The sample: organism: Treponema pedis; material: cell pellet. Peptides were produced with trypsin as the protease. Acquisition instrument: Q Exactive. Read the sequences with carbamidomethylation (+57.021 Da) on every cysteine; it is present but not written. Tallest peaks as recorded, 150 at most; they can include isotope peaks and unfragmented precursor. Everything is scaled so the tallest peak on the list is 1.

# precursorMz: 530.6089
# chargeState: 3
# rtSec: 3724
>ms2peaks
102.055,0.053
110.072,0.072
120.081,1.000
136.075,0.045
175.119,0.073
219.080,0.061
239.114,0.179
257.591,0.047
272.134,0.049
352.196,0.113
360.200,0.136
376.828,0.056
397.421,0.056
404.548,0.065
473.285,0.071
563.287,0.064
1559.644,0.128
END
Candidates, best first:
- THIIDFFNELANR	high
Modifications: none | Share of listed intensity explained: 77% | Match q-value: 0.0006 | From protein: Methyltransferase domain-containing protein (TPE_1999, S6A130) | Observed mass: 1588.805 Da
Peak annotations: 120.081 immonium F | 239.114 b(2) | 360.200 y(3) | 352.196 b(3) | 175.119 y(1) | 110.072 immonium H | 473.285 y(4) | 102.055 immonium E | 272.134 y(2)-NH3